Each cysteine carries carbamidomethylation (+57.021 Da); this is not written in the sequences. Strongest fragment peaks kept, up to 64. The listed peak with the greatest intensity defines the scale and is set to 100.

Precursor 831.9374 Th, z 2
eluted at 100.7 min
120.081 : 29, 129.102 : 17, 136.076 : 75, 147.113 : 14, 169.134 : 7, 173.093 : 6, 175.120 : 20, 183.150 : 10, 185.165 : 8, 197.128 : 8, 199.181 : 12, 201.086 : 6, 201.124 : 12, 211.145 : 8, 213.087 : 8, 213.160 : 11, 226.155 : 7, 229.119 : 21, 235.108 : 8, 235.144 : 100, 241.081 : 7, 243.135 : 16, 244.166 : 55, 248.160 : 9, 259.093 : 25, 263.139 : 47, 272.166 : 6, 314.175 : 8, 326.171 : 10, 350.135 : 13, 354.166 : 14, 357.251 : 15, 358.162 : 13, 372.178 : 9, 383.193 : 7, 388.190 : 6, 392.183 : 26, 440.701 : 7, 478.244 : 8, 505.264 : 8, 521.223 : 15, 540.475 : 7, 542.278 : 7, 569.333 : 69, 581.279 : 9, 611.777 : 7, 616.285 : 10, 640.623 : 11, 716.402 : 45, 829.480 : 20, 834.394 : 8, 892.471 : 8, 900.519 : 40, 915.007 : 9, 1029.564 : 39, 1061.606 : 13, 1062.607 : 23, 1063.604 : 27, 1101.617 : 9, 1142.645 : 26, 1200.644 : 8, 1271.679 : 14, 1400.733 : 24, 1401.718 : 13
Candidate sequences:
#1 YVEELEALFPDLPK - almost certain
Chemical formula: C79H119N15O24
Monoisotopic mass: 1661.8552 Da
Bonds covered: 11 of 13
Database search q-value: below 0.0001
Source protein: Exopolyphosphatase PRUNE1 (Prune1, Q8BIW1)
Location: 197-210
Residues the ladder does not order: Y1-V2, P10-D11
Peak labels: 235.144 (a2); 136.076 (immonium Y); 569.333 (y5); 244.166 (y2); 263.139 (b2); 716.402 (y6); 900.519 (y8); 1029.564 (y9); 120.081 (immonium F); 1142.645 (y10); 392.183 (b3); 259.093 (internal EE); 1400.733 (y12); 229.119 (internal VE); 829.480 (y7); 129.102 (y1-H2O); 243.135 (internal EL); 357.251 (y3); 521.223 (b4); 147.113 (y1); 1271.679 (y11); 354.166 (internal EEL-H2O); 358.162 (internal VEE); 1401.718 (b12-H2O); 201.124 (internal VE-CO); 183.150 (internal LP-CO); 326.171 (internal PDL); 372.178 (internal EEL); 834.394 (b7); 213.087 (internal PD); 211.145 (internal LP); 241.081 (internal EE-H2O); 226.155 (y2-H2O); 201.086 (internal EA); 173.093 (internal EA-CO)

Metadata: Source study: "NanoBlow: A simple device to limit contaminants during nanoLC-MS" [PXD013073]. Origin (species): Mus musculus. Sample details: material: brain tryptic digest; dose: 100 ng peptide injected. Proteolysis was carried out with trypsin. MS/MS on Q Exactive, fragmentation by HCD.